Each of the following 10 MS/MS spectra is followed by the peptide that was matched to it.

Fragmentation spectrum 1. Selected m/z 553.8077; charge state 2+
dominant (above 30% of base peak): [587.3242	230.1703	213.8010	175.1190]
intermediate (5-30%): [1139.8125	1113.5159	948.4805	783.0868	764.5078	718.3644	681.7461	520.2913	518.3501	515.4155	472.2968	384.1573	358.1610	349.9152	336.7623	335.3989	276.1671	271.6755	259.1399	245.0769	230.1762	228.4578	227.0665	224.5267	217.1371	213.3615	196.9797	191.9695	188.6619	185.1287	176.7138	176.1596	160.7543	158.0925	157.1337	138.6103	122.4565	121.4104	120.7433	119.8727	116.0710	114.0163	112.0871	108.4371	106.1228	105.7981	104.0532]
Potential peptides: {"[+229.1629]-LEDMITR": "highly likely"}
PTMs: a TMT 6/10/11-plex tag on the N-terminus
Ion assignments: imm(M) (104.0532), imm(R-17) (112.0871), y1-17 (158.0925), y1 (175.1190), int. ED-18 (227.0665), cleaved tag (230.1703), int. ED (245.0769), y2-17 (259.1399), y2 (276.1671), b2 (472.2968), y4 (520.2913), b3 (587.3242), b4 (718.3644)

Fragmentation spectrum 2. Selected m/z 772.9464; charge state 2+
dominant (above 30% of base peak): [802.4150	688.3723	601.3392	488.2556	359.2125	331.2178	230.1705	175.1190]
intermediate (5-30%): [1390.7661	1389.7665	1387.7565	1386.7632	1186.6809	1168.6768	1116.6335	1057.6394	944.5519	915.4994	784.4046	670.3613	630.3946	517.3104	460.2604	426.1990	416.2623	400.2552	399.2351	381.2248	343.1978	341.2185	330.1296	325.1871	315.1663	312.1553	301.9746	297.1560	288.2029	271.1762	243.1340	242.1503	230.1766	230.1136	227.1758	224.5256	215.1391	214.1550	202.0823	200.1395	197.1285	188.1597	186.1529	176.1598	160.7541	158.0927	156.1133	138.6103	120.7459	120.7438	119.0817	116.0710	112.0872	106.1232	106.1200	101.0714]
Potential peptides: {"[+229.1629]-EELSNILTQLR": "almost certain"}
PTMs: a TMT 6/10/11-plex tag on the N-terminus
Ion assignments: imm(Q) (101.0714), imm(R-17) (112.0872), y1-17 (158.0927), y1 (175.1190), int. LT-18 (197.1285), int. SN (202.0823), int. QL-28 (214.1550), int. LT (215.1391), int. IL (227.1758), int. TQ (230.1136), cleaved tag (230.1705), int. QL (242.1503), int. EL (243.1340), y2-17 (271.1762), y2 (288.2029), int. LSN-18 (297.1560), int. LSN (315.1663), int. LTQ-18 (325.1871), a1 (331.2178), int. NIL (341.2185), int. LTQ (343.1978), b1 (359.2125), y3-17 (399.2351), y3 (416.2623), a2 (460.2604), b2 (488.2556), y4 (517.3104), b3 (601.3392), y5 (630.3946), b4-18 (670.3613), b4 (688.3723), b5-18 (784.4046), b5 (802.4150), b6 (915.4994), y8 (944.5519), y9 (1057.6394), y10-18 (1168.6768), y10 (1186.6809)

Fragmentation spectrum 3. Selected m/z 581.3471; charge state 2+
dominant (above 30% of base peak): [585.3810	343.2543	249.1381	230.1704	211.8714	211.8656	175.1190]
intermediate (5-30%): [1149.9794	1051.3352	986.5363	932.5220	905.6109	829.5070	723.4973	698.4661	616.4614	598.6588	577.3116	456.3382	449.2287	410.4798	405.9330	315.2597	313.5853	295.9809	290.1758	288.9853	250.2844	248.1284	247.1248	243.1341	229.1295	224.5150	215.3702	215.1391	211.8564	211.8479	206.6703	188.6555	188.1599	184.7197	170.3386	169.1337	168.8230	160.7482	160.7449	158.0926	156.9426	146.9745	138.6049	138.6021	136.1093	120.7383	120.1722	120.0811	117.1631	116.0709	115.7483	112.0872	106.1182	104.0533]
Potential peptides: {"[+229.1629]-LLEIMSAR": "almost certain"}
PTMs: a TMT 6/10/11-plex tag on the N-terminus
Ion assignments: imm(M) (104.0533), imm(R-17) (112.0872), y1-17 (158.0926), y1 (175.1190), y2-17 (229.1295), cleaved tag (230.1704), a1 (315.2597), b1 (343.2543), b2 (456.3382), y5 (577.3116), b3 (585.3810), b4 (698.4661), b5 (829.5070)

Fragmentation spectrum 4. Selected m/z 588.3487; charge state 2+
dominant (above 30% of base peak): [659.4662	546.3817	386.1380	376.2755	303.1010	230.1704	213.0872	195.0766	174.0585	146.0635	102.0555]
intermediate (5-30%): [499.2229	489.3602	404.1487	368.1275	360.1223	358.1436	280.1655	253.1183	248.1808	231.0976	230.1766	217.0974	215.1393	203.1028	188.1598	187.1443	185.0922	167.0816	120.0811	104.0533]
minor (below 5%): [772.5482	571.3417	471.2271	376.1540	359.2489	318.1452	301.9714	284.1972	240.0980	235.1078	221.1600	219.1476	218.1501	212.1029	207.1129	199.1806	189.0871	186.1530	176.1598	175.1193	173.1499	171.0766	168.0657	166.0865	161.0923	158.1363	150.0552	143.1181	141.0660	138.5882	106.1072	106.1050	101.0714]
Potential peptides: {"[+42.0106]-METLLGIK[+229.1629]": "highly likely"}
PTMs: acetylation on the N-terminus and a TMT 6/10/11-plex tag on K8
Ion assignments: imm(E) (102.0555), imm(M) (104.0533), a1 (146.0635), b1 (174.0585), int. TL-28 (187.1443), int. ET-28 (203.1028), int. ET-18 (213.0872), int. TL (215.1393), cleaved tag (230.1704), int. ET (231.0976), int. LLG (284.1972), b2 (303.1010), y1-17 (359.2489), a3 (376.1540), y1 (376.2755), b3-18 (386.1380), b3 (404.1487), y2 (489.3602), b4-18 (499.2229), y3 (546.3817), y4 (659.4662), y5 (772.5482)

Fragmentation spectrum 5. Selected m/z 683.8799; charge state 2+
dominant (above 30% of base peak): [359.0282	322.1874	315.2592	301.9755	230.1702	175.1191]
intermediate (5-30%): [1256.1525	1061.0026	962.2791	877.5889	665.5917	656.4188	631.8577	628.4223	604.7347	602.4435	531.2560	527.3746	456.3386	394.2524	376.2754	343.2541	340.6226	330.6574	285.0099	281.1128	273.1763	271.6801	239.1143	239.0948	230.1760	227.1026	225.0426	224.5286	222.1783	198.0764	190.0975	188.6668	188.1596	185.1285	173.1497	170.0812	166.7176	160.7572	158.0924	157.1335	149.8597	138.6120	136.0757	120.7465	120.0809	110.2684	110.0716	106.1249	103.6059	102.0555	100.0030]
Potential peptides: {"[+229.1629]-ILAEYPEFR": "almost certain"}
PTMs: a TMT 6/10/11-plex tag on the N-terminus
Ion assignments: imm(E) (102.0555), imm(F) (120.0809), imm(Y) (136.0757), y1-17 (158.0924), y1 (175.1191), cleaved tag (230.1702), a1 (315.2592), y2 (322.1874), b1 (343.2541), b2 (456.3386), b3 (527.3746), y4-17 (531.2560), a4 (628.4223), b4 (656.4188)

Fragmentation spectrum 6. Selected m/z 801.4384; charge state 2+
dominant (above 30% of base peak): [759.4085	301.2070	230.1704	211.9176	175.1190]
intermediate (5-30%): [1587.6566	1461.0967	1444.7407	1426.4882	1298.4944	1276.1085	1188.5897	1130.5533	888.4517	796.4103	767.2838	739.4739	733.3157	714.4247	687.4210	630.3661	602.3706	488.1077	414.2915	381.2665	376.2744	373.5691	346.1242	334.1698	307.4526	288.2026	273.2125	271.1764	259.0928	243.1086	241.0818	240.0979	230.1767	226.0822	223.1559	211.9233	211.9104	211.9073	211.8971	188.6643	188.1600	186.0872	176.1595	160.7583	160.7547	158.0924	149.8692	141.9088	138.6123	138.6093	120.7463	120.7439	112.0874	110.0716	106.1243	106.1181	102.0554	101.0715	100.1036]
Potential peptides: {"[+229.1629]-AISEEEQNAIIR": "almost certain"}
PTMs: a TMT 6/10/11-plex tag on the N-terminus
Ion assignments: imm(Q) (101.0715), imm(E) (102.0554), imm(R-17) (112.0874), y1-17 (158.0924), y1 (175.1190), cleaved tag (230.1704), y2-17 (271.1764), a1 (273.2125), y2 (288.2026), b1 (301.2070), int. SEE (346.1242), b2 (414.2915), a4 (602.3706), b4 (630.3661), y6 (714.4247), b5 (759.4085), b6 (888.4517), b8 (1130.5533), y10 (1188.5897)

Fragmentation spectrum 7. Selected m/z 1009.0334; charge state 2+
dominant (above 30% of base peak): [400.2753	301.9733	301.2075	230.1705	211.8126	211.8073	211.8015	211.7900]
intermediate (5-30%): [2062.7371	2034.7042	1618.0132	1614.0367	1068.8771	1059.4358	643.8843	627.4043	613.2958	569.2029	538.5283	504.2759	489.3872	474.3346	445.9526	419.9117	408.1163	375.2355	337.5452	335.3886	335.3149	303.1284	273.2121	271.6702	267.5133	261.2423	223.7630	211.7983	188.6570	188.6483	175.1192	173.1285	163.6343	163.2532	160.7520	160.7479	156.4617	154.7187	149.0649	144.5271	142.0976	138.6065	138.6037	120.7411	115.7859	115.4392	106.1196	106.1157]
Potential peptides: {"[+229.1629]-AVINFNPNADLDETVR": "highly likely"}
PTMs: a TMT 6/10/11-plex tag on the N-terminus
Ion assignments: y1 (175.1192), cleaved tag (230.1705), a1 (273.2121), b1 (301.2075), y3 (375.2355), b2 (400.2753), y4 (504.2759), y11-18^2+ (613.2958), b4 (627.4043)

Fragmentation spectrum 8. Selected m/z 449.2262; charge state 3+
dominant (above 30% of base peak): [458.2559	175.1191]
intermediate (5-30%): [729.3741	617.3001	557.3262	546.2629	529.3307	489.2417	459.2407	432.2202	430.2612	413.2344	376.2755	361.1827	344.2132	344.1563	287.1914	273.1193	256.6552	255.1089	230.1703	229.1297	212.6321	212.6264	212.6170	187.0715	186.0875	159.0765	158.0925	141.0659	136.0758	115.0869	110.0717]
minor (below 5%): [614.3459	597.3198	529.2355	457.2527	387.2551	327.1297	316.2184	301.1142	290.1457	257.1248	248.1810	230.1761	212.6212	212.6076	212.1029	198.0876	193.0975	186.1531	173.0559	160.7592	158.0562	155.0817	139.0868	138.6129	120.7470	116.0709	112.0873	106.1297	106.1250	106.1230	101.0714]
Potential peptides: {"[+229.1629]-GGNVGDAGGAADR": "almost certain"}
PTMs: a TMT 6/10/11-plex tag on the N-terminus
Ion assignments: imm(R-17) (112.0873), y1-17 (158.0925), int. DA-28 (159.0765), int. GD (173.0559), y1 (175.1191), int. AGG (186.0875), int. DA (187.0715), cleaved tag (230.1703), int. AGGA (257.1248), y2-17 (273.1193), b1 (287.1914), y2 (290.1457), int. GDAG (301.1142), a2 (316.2184), y3-17 (344.1563), b2 (344.2132), y3 (361.1827), a3 (430.2612), y4 (432.2202), b3 (458.2559), y5 (489.2417), y6-17 (529.2355), a4 (529.3307), y6 (546.2629), b4 (557.3262), b5-17 (597.3198), b5 (614.3459), y7 (617.3001), b6 (729.3741)

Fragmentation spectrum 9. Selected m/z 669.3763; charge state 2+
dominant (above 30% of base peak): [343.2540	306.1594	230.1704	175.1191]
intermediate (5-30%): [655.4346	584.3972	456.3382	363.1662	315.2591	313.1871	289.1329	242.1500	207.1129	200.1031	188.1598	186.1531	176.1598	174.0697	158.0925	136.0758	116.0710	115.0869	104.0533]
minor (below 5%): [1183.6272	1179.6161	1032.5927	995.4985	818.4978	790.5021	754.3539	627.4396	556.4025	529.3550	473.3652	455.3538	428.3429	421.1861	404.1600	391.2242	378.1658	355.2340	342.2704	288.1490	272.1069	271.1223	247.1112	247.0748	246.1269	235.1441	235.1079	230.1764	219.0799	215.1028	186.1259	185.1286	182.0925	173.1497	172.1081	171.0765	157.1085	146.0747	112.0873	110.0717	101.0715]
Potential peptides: {"[+229.1629]-LIQAYVDMR": "almost certain"}
PTMs: a TMT 6/10/11-plex tag on the N-terminus
Ion assignments: imm(Q) (101.0715), imm(M) (104.0533), imm(R-17) (112.0873), imm(Y) (136.0758), y1-18 (157.1085), y1-17 (158.0925), int. QA-28 (172.1081), y1 (175.1191), int. QA (200.1031), int. AY-28 (207.1129), int. VD (215.1028), int. DM-28 (219.0799), cleaved tag (230.1704), int. AY (235.1079), int. IQ (242.1500), int. DM (247.0748), y2-18 (288.1490), y2-17 (289.1329), y2 (306.1594), int. IQA (313.1871), a1 (315.2591), b1 (343.2540), int. QAY (363.1662), int. YVD (378.1658), y3-17 (404.1600), y3 (421.1861), a2 (428.3429), b2 (456.3382), a3 (556.4025), b3 (584.3972), a4 (627.4396), b4 (655.4346), y6 (754.3539), a5 (790.5021), b5 (818.4978), y8 (995.4985), b7 (1032.5927)

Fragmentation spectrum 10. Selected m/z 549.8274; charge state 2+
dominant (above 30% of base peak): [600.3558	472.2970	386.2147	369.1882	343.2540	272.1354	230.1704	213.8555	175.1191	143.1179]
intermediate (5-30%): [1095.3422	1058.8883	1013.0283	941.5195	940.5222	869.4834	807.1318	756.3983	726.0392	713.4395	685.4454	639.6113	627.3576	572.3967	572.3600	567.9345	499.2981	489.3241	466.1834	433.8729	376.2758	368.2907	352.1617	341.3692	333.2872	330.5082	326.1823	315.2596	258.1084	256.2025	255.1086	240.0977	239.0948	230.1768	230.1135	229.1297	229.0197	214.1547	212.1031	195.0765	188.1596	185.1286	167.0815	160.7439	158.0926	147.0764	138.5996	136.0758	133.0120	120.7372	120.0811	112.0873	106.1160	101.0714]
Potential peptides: {"[+229.1629]-LEQLPNR": "almost certain"}
PTMs: a TMT 6/10/11-plex tag on the N-terminus
Ion assignments: imm(Q) (101.0714), imm(R-17) (112.0873), y1-17 (158.0926), y1 (175.1191), cleaved tag (230.1704), y2-17 (272.1354), a1 (315.2596), b1 (343.2540), y3-17 (369.1882), y3 (386.2147), b2 (472.2970), y4 (499.2981), a3 (572.3600), b3 (600.3558), y5 (627.3576), a4 (685.4454), b4 (713.4395), y6 (756.3983)

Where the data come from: This one is from Drosophila melanogaster. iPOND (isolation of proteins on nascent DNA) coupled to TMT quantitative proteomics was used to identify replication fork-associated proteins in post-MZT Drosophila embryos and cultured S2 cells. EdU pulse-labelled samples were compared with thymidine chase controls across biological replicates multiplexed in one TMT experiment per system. Experimental condition: material: whole embryos; time: 3-5 h after egg laying (post-MZT); extract: iPOND streptavidin pull-down of EdU-labelled nascent chromatin; multiplexed conditions: EdU pulse and thymidine chase replicates. Cleaved with trypsin. Fragmentation by HCD.